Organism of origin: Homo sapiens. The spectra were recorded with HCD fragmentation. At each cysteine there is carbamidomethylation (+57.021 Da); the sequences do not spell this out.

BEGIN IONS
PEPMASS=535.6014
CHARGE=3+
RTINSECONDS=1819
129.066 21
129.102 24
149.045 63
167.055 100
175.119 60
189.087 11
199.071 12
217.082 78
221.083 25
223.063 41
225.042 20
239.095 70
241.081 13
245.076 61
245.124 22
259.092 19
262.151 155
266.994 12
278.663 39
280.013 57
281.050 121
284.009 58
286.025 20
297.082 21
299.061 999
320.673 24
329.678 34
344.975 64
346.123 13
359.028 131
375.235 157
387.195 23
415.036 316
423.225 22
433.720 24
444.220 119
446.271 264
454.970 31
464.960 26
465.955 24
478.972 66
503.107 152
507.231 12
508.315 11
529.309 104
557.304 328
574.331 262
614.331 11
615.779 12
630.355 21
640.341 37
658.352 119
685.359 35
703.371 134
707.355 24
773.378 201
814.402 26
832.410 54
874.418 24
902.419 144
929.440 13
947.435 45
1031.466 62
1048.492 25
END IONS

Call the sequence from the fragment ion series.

With a charge of 3+, the precursor at m/z 535.6014 amounts to 1603.782 Da as a neutral molecule.

y series (read from the C-terminus; start 19.018, water plus a proton):
y1 175.119: +156.101 = R
y2 262.151: +87.032 = S
y3 375.235: +113.084 = L/I
y4 446.271: +71.036 = A
y5 574.331: +128.060 = Q
y6 703.371: +129.040 = E
y7 832.410: +129.039 = E
y8 947.435: +115.025 = D
y9 1048.492: +101.057 = T
The last y ion falls 556.30 short of MH+, which corresponds to a gap, left open

We read the b series from the N-terminus, starting from a proton (1.007):
b ion 387.195: +386.188 = a gap, left open
b ion 444.220: +57.025 = G
b ion 557.304: +113.084 = L/I
b ion 658.352: +101.048 = T
b ion 773.378: +115.026 = D
b ion 902.419: +129.041 = E
b ion 1031.466: +129.047 = E

Together the steps give <386.188>GLTDEEQALSR, with each open stretch written as its mass. L = Leu or Ile.

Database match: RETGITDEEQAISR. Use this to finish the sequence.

The gap of 386.188 is RET, calculated 386.191.
Peptide mass: 1603.780 Da (calculated).

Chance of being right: 99%
Fragment matches: 175.119: y1 +R | 262.151: y2 +S | 375.235: y3 +I | 446.271: y4 +A | 574.331: y5 +Q | 703.371: y6 +E | 832.410: y7 +E | 947.435: y8 +D | 1048.492: y9 +T | 387.195: b3 +RET | 444.220: b4 +G | 557.304: b5 +I | 658.352: b6 +T | 329.678: b6++ | 773.378: b7 +D | 902.419: b8 +E | 1031.466: b9 +E | 615.779: b11++ +QA | 245.124: y2-NH3 | 278.663: y5-H2O++ | 685.359: y6-H2O | 814.402: y7-H2O | 929.440: y8-H2O | 640.341: b6-H2O | 320.673: b6-H2O++ | 507.231: b9-H2O++ | 529.309: a5 | 630.355: a6 | 189.087: internal TD-CO | 199.071: internal TD-H2O | 217.082: internal TD | 241.081: internal EE-H2O | 245.076: internal DE | 259.092: internal EE | 346.123: internal TDE